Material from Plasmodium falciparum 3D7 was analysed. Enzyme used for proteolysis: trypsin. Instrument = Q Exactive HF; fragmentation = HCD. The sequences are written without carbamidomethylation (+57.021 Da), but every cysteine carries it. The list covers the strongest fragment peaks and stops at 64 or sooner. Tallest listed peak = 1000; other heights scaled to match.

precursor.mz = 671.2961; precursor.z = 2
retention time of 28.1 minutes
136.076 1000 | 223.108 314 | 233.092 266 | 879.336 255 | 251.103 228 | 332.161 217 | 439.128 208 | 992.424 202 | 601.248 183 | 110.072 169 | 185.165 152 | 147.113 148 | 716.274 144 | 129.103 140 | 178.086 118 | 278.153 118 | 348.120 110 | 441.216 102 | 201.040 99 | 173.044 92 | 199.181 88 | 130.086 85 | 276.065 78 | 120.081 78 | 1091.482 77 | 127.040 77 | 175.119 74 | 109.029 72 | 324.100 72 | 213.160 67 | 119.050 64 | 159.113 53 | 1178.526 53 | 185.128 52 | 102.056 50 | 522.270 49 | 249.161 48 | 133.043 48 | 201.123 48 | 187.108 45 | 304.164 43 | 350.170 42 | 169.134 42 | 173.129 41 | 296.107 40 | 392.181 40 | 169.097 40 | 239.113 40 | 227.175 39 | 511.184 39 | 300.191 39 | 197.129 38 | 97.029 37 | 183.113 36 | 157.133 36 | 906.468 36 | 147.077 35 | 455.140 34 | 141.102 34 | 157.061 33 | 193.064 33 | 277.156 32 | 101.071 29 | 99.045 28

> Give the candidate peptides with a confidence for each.
YSVLYDCYMK (99%)

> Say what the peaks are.
147.11 y1; 278.15 y2; 441.22 y3; 601.25 y4; 716.27 y5; 879.34 y6; 992.42 y7; 1091.48 y8; 1178.53 y9; 251.10 b2; 350.17 b3; 129.10 y1-H2O; 130.09 y1-NH3; 233.09 b2-H2O; 332.16 b3-H2O; 223.11 a2; 159.11 internal SV-CO; 169.10 internal SV-H2O; 185.17 internal VL-CO; 187.11 internal SV; 213.16 internal VL; 249.16 internal LY-CO; 276.07 internal DC; 277.16 internal LY; 296.11 internal CY-CO; 300.19 internal SVL; 324.10 internal CY; 392.18 internal LYD; 439.13 internal YDC; 455.14 internal CYM; 133.04 immonium C(cam); 136.08 immonium Y